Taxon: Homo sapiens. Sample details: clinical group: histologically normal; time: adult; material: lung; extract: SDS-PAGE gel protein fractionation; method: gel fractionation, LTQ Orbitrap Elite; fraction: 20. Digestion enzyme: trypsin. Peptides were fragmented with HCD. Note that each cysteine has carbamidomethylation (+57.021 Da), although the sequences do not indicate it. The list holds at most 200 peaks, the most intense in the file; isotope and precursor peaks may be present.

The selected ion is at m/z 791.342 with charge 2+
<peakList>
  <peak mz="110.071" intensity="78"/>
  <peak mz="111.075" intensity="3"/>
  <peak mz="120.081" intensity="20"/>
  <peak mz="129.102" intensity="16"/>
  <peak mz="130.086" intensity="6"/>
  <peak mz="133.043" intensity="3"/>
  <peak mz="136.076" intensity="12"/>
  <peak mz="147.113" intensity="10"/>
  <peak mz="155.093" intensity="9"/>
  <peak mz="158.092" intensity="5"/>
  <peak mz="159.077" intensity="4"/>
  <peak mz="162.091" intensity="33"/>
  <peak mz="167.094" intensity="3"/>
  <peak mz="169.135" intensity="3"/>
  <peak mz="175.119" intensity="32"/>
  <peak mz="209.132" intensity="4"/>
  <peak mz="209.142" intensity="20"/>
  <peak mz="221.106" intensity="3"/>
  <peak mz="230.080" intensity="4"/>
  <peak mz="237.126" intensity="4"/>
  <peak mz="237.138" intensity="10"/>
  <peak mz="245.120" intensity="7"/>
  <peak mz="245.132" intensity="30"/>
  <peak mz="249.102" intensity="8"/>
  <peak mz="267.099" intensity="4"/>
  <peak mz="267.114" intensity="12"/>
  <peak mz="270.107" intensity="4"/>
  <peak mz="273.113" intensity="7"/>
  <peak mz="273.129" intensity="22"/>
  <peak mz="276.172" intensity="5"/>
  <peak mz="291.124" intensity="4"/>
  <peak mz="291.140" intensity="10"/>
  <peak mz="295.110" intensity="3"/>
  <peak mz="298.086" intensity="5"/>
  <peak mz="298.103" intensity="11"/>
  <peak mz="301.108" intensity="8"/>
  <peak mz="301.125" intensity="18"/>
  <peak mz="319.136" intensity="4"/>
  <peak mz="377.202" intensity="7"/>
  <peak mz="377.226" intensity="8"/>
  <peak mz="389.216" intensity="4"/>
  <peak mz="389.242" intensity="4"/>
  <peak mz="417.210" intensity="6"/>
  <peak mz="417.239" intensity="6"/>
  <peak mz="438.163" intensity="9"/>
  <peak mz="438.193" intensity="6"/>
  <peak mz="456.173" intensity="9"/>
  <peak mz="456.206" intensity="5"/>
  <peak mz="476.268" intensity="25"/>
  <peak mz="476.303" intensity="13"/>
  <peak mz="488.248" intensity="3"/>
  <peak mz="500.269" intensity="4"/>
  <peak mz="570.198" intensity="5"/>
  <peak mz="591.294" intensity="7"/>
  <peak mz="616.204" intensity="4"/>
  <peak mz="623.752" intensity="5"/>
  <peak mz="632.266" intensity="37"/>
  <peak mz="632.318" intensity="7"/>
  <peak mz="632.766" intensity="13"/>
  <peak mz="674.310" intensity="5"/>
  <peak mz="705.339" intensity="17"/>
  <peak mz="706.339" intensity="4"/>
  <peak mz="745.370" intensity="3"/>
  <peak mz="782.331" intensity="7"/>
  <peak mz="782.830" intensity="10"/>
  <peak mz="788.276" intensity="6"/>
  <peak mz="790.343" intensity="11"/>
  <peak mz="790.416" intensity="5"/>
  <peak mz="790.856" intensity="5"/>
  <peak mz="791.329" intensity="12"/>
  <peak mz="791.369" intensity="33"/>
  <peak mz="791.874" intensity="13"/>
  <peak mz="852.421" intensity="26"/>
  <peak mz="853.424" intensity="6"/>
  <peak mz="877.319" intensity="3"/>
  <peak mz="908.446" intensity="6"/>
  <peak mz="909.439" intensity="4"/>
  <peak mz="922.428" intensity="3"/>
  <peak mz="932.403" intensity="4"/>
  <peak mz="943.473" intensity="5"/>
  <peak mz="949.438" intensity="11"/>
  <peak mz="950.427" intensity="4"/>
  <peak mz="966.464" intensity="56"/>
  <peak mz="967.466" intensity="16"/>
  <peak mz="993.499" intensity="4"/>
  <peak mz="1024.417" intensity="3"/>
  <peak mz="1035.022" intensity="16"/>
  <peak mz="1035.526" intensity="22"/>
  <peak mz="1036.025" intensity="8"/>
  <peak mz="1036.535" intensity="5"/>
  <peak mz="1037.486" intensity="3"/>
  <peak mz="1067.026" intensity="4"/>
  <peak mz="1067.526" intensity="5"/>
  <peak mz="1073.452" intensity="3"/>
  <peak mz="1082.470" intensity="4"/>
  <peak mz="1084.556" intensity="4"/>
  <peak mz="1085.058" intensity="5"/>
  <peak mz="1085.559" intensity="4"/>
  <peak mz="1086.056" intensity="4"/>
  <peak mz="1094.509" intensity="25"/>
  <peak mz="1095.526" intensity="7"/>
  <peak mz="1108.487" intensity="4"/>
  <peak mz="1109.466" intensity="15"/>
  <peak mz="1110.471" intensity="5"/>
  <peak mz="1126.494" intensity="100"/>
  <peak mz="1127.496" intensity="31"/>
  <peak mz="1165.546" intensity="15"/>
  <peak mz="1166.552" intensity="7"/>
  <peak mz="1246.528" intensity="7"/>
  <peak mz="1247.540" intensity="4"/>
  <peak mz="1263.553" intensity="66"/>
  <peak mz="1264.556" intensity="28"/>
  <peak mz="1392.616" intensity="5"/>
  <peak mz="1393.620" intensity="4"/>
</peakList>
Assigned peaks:
ion	m/z
H immonium	110.07
H immonium 13C	111.08
F immonium	120.08
C(cam) immonium	133.04
y1-NH3	158.09
a1	162.09
y1	175.12
p-H2O(2+)	782.33
p-NH3(2+)	782.83
y7	852.42
y7 13C	853.42
y8-NH3	949.44
y8	966.46
y8 13C	967.47
y9-H2O	1108.49
y9-NH3	1109.47
y9-NH3 13C	1110.47
y9	1126.49
y9 13C	1127.50
y10-NH3	1246.53
y10-NH3 13C	1247.54
y10	1263.55
y10 13C	1264.56
Call: (+42.01)-FEHCNFNDVTTR
Assignment confidence: confident, 99%
Other contenders: none
Modifications: acetylation on the N-terminus; Theoretical neutral mass: 1580.6678 Da; Matched intensity: 43%; Protein match: CD59 glycoprotein (CD59, P13987); Location: 67-78; Protein's organism: Homo sapiens; Order not fixed by the main ion series: F1-E2, F6-T11